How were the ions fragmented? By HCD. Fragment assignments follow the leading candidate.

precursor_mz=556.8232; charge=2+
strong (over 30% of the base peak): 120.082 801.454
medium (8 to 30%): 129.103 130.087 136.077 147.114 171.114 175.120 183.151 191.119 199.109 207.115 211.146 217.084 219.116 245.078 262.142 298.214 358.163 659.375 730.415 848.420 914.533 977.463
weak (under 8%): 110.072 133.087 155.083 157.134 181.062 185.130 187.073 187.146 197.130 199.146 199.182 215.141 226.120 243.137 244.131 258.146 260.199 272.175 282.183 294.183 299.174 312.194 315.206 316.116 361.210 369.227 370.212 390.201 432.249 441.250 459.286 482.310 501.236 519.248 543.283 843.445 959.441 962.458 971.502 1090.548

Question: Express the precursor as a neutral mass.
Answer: Applying (m/z − 1.00728) × 2 yields 1111.632 Da.

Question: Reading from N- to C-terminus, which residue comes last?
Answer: Lysine, symbol K.

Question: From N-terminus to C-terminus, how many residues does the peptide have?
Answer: Residues: 11.

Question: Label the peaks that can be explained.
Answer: y1-18 (129.103), y1-17 (130.087), y1 (147.114), a2 (171.114), b2 (199.109), y2-18 (244.131), y2 (262.142), int. PIA (282.183), b3-18 (294.183), int. AVQ (299.174), b3 (312.194), y3 (361.210), int. AAVQ (370.212), y4 (432.249), y5-17 (543.283), y6 (659.375), y7 (730.415), y8 (801.454), y9 (914.533)

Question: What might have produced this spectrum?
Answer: TPIAAVQAVDK [99%]

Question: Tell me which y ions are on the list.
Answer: y1, y2, y3, y4, y6, y7, y8 and y9.

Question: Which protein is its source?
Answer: Protocadherin-20 (PCDH20, Q8N6Y1), residues 337 to 347.

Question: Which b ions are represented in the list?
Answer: b2 and b3.